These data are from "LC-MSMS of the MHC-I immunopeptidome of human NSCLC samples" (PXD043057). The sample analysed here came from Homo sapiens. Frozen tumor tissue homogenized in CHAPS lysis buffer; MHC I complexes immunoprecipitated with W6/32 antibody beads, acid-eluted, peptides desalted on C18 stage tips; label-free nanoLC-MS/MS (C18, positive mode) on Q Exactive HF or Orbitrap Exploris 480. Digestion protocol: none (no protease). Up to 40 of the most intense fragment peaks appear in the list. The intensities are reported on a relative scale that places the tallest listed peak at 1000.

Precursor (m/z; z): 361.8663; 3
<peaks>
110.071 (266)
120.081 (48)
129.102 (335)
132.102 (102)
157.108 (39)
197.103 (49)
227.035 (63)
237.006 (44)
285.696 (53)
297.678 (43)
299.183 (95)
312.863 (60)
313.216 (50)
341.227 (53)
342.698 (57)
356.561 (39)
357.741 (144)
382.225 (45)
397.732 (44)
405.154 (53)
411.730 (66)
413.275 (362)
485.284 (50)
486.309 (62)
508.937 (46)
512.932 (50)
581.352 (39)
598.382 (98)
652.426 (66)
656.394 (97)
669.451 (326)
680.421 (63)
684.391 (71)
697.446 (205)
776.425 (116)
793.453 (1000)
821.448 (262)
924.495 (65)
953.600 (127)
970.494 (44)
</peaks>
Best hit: GRNLRSHML (99%)
Formula: C44H78N18O12S
Theoretical neutral mass: 1082.5767 Da
Error: +0.3 ppm
Matched intensity: 41%
Bonds covered: 4 of 8
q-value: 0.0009
From protein: Zinc finger protein 136 (ZNF136, P52737)
Protein positions: 60-68
Species: Homo sapiens
Measured neutral mass: 1082.577 Da
Residues whose order the peaks leave open: G1-R5
Fragment ions:
<peaks>
110.071 (266) <imm(H)>
120.081 (48) <?>
129.102 (335) <?>
132.102 (102) <y1>
157.108 (39) <?>
197.103 (49) <b2-NH3>
227.035 (63) <?>
237.006 (44) <?>
285.696 (53) <?>
297.678 (43) <?>
299.183 (95) <b5 2+>
312.863 (60) <?>
313.216 (50) <?>
341.227 (53) <?>
342.698 (57) <b6 2+>
356.561 (39) <?>
357.741 (144) <?>
382.225 (45) <?>
397.732 (44) <?>
405.154 (53) <?>
411.730 (66) <?>
413.275 (362) <?>
485.284 (50) <?>
486.309 (62) <?>
508.937 (46) <?>
512.932 (50) <?>
581.352 (39) <?>
598.382 (98) <?>
652.426 (66) <?>
656.394 (97) <a6>
669.451 (326) <?>
680.421 (63) <?>
684.391 (71) <b6>
697.446 (205) <?>
776.425 (116) <?>
793.453 (1000) <a7>
821.448 (262) <b7>
924.495 (65) <?>
953.600 (127) <?>
970.494 (44) <?>
</peaks>